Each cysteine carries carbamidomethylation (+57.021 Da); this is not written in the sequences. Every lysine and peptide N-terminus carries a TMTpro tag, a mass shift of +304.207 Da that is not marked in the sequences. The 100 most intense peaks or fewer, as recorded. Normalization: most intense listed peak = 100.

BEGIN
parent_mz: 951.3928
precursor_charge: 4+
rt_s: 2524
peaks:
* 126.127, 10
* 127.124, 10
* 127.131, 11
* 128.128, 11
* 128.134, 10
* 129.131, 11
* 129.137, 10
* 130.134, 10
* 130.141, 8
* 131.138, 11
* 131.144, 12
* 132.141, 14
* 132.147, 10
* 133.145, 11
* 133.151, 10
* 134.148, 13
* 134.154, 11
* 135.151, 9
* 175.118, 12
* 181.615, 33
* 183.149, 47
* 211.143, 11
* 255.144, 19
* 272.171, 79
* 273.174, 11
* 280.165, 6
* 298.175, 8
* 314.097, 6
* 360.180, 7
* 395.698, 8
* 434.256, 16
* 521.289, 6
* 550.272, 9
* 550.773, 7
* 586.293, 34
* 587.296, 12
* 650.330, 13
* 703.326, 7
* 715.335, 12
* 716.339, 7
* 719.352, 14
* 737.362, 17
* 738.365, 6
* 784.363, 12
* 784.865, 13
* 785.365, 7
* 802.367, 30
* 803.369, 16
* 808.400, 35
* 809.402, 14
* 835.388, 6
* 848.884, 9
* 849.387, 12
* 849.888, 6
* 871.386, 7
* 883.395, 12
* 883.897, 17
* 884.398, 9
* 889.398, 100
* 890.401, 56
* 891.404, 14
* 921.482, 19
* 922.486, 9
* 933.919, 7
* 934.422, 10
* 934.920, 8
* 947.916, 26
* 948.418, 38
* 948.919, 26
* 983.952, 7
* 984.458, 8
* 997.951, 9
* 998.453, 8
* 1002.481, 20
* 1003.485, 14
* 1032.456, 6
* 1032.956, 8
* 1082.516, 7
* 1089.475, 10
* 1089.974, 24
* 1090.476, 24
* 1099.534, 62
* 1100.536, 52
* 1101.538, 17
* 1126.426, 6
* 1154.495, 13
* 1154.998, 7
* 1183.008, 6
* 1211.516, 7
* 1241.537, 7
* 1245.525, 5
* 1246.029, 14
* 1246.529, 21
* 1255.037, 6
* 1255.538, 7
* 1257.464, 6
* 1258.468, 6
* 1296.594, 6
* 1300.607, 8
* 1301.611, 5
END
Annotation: y1 +R = 175.12 | y2 +P = 272.17 | y5 +GQE = 586.29 | y6 +E = 715.34 | y7 +S = 802.37 | y8 +S = 889.40 | y9 +I = 1002.48 | y10 +P = 1099.53 | y10^2 = 550.27 | y13 +GGS = 1300.61 | b1 +E = 434.26 | b2 +S = 521.29 | b3 +E = 650.33 | b4 +S = 737.36 | b5 +A = 808.40 | b6 +L = 921.48 | b9 +MED = 1296.59 | b11^2 +RD = 784.36 | b12^2 +E = 848.88 | y2-NH3 = 255.14 | y8-H2O = 871.39 | y10-NH3 = 1082.52 | b4-H2O = 719.35 | b13-H3PO4^2 = 883.40 | b14-H3PO4^2 = 947.92 | internal PI-CO = 183.15 | internal PI = 211.14 | internal SPI-H2O = 280.17 | internal SPI = 298.18 | reporter = 126.13 | reporter = 127.12 | reporter = 127.13 | reporter = 128.13 | reporter = 128.13 | reporter = 129.13 | reporter = 129.14 | reporter = 130.13 | reporter = 130.14 | reporter = 131.14 | reporter = 131.14 | reporter = 132.14 | reporter = 132.15 | reporter = 133.15 | reporter = 133.15 | reporter = 134.15 | reporter = 134.15 | reporter = 135.15 | y2+i = 273.17 | y10^2+i = 550.77 | y5+i = 587.30 | y6+i = 716.34 | b4+i = 738.37 | b11^2+i = 784.87 | b11^2+2i = 785.37 | y7+i = 803.37 | b5+i = 809.40 | b12^2+i = 849.39 | b12^2+2i = 849.89 | b13-H3PO4^2+i = 883.90 | b13-H3PO4^2+2i = 884.40 | y8+i = 890.40 | y8+2i = 891.40 | b6+i = 922.49 | b14-H3PO4^2+i = 948.42 | b14-H3PO4^2+2i = 948.92 | y9+i = 1003.49 | y10+i = 1100.54 | y10+2i = 1101.54 | y13+i = 1301.61
Peptide call: ESESALMEDRDES[Phospho]EVS[Phospho]DEGGSPISSEGQEPR, 0.85; else ESESALMEDRDES[Phospho]EVSDEGGS[Phospho]PISSEGQEPR, 0.15
The doubt is over which residue is modified.
Molecular formula: C139[13C]7H235N39[15N]2O71P2S
Theoretical neutral mass: 3801.5410 Da
Mass error: +0.3 ppm
Explained intensity: 80%
From protein: Cyclin-G-associated kinase (GAK, O14976)
Location: 814-844
Observed mass: 3801.542 Da
Order not fixed by the main ion series: M7-D9, R10-D11, S13-E18, G19-S21, G27-E29

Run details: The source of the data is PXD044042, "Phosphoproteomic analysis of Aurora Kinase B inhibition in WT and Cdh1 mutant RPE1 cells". The sample analysed here came from Homo sapiens. Sample details: strain: RPE1; material: cells; tmt mix: wild type and Cdh1 mutant, barasertib and untreated. The peptides result from digestion with trypsin. For these measurements the instrument was Orbitrap Eclipse and fragmentation was done by HCD.